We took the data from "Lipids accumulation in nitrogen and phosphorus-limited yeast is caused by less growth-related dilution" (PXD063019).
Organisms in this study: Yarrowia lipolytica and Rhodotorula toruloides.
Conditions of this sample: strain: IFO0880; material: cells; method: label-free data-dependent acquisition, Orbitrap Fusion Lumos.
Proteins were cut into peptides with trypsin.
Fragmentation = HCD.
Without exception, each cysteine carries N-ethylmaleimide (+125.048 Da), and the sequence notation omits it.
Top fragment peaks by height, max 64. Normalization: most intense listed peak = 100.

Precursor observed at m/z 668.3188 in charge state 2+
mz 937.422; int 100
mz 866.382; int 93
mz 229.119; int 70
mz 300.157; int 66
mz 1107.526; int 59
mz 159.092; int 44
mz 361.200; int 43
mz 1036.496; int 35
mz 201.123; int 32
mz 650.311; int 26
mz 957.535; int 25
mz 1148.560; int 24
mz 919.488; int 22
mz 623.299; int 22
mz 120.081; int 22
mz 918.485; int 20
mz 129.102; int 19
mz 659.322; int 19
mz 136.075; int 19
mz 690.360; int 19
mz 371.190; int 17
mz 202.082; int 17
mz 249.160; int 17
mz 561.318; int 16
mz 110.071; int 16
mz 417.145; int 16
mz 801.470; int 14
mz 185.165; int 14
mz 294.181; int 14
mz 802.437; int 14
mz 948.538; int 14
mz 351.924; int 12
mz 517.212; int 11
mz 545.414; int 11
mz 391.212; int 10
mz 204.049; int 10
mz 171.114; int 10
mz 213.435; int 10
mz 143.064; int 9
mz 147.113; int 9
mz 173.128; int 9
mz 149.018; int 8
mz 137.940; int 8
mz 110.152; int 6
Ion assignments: [(361.200, "y2 +WR"), (623.299, "y4 +FD"), (866.382, "y7 +GAD"), (937.422, "y8 +A"), (1036.496, "y9 +V"), (1107.526, "y10 +A"), (229.119, "b2 +VE"), (300.157, "b3 +A"), (201.123, "a2"), (659.322, "precursor-H2O++"), (171.114, "int(AV)"), (120.081, "immonium F"), (159.092, "immonium W")]
Possible sequences:
#1 VEAVAGADFDWR	99%
Calculated mass: 1334.6255 Da
Cleavages seen: 6 of 11